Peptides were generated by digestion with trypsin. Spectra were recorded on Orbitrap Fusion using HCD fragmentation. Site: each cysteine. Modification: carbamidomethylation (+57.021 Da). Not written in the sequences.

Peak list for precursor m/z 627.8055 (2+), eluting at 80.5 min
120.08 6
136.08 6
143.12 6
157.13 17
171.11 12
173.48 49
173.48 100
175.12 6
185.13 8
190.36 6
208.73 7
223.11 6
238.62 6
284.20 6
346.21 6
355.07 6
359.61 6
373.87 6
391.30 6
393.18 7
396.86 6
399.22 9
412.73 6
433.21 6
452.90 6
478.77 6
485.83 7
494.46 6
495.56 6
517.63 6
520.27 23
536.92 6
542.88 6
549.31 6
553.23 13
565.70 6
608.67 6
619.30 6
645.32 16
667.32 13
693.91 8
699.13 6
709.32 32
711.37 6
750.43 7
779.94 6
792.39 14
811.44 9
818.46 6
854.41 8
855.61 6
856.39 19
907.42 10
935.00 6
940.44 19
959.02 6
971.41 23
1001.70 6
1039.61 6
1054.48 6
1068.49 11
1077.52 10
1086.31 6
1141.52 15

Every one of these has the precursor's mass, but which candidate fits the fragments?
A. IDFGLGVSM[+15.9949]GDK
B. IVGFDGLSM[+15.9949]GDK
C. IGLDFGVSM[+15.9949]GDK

Which one? C, IGLDFGVSM[+15.9949]GDK. Counting the matched b and y ions gives 4 for A, 2 for B and 8 for C.

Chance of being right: 0.99
Matched peaks:
y7: 709.32
y9: 971.41
y8: 856.39
y7-64: 645.32
y11: 1141.52
y8-64: 792.39
y5: 553.23
b2: 171.11
y11-64: 1077.52
y9-64: 907.42
b4: 399.22
b3: 284.20
a2: 143.12
internal GLDF: 433.21
immonium F: 120.08